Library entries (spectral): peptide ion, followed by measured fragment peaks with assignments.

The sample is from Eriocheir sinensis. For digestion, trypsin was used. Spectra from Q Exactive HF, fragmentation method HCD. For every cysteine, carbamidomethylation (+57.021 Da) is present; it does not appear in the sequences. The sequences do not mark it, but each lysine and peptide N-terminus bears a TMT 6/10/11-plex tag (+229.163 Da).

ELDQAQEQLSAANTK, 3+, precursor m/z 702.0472
101.071 46 immonium Q
102.055 14 immonium E
110.072 12
147.076 10
200.103 19 internal QA
230.170 36 tag ion
240.098 44 internal QE-H2O
241.082 24
258.108 46 internal QE
358.194 29
359.213 12 b1
368.156 10 internal QEQ-H2O
369.140 10
376.275 48 y1
386.167 10 internal QEQ
393.713 46
457.742 20
472.296 17 b2
477.323 49 y2
522.264 40
574.337 15 y3-NH3
587.323 61 b3
591.366 83 y3
604.349 11
642.834 26
645.375 17 y4-NH3
654.386 27
662.403 86 y4
715.381 100 b4
733.440 50 y5
758.425 10 a5
786.419 98 b5
802.460 12 y6-H2O
803.446 24 y6-NH3
820.471 86 y6
886.482 12 a6
914.477 77 b6
933.554 24 y7
1043.520 43 b7
1171.577 27 b8
Match probability: 99%